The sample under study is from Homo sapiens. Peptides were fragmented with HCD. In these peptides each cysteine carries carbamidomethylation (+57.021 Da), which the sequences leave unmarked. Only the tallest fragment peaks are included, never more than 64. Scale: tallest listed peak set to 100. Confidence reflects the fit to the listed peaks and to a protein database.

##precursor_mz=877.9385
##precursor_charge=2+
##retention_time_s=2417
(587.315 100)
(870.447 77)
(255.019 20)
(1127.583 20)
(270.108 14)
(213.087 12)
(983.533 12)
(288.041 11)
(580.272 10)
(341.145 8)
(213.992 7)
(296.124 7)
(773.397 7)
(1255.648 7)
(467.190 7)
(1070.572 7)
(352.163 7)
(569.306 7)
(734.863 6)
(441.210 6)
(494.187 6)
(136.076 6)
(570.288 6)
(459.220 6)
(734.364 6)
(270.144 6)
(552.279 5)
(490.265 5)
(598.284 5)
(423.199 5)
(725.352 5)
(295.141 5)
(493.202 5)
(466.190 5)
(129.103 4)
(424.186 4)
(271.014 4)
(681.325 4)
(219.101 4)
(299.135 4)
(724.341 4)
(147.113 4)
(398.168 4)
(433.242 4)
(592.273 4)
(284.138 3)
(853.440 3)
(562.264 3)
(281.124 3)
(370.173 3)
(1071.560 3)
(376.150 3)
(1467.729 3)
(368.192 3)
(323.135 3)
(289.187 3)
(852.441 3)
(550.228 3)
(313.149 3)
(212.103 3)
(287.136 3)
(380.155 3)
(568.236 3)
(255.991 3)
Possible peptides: {"VSTPDGAGSLPWPGGSAAK": 0.99}
Molecular formula: C77H119N21O26
Calculated monoisotopic mass: 1753.8635 Da
Explained intensity: 66%
Source protein: Transcriptional adapter 1 (TADA1, Q96BN2)
Organism: Homo sapiens
Neutral mass: 1753.862 Da
Order not fixed by the main ion series: V1-T3, P4-D5, G6-A7, G15-S16
Marked peaks: y1-H2O (129.103) | y1 (147.113) | int PGG (212.103) | int PD (213.087) | int PDG (270.108) | b3-H2O (270.144) | int PW (284.138) | int GSAA (287.136) | y3 (289.187) | int PGGS (299.135) | int PDGA (341.145) | int PGGSA (370.173) | int PDGAG (398.168) | y5 (433.242) | int PGGSAA (441.210) | y6 (490.265) | y7-H2O (569.306) | y7-NH3 (570.288) | y7 (587.315) | y16-H2O++ (725.352) | y16++ (734.364) | y16++ iso1 (734.863) | y8 (773.397) | y9-H2O (852.441) | y9 (870.447) | y10 (983.533) | y11 (1070.572) | y12 (1127.583) | y14 (1255.648) | y16 (1467.729)